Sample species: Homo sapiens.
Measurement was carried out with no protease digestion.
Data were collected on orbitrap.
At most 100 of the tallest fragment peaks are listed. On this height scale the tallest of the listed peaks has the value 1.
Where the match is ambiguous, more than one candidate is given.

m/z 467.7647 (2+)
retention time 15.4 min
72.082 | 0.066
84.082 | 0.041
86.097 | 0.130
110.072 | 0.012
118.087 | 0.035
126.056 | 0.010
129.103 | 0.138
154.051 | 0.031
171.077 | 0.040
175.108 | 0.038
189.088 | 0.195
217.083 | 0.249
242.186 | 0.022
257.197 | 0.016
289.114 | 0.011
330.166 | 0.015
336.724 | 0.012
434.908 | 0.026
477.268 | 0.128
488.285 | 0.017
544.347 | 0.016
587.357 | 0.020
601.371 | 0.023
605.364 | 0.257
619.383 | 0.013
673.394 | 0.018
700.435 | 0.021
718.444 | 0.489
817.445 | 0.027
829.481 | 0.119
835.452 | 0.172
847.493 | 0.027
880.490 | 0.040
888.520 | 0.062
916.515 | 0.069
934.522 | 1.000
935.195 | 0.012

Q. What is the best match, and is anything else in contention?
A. SEIKKSSGV
Probability: 99%

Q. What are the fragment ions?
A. 72.082 -> imm. V, 84.082 -> imm. K-NH3, 86.097 -> imm. L/I, 118.087 -> y1, 175.108 -> y2, 189.088 -> a2, 217.083 -> b2, 242.186 -> internal-IK, 257.197 -> internal-KK, 330.166 -> b3, 477.268 -> y5, 587.357 -> y6-H2O, 605.364 -> y6, 673.394 -> b6, 700.435 -> y7-H2O, 718.444 -> y7, 817.445 -> b8, 829.481 -> y8-H2O, 847.493 -> y8, 934.522 -> parent

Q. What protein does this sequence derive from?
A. Testis-expressed protein 2 (TEX2, Q8IWB9), residues 712 to 720.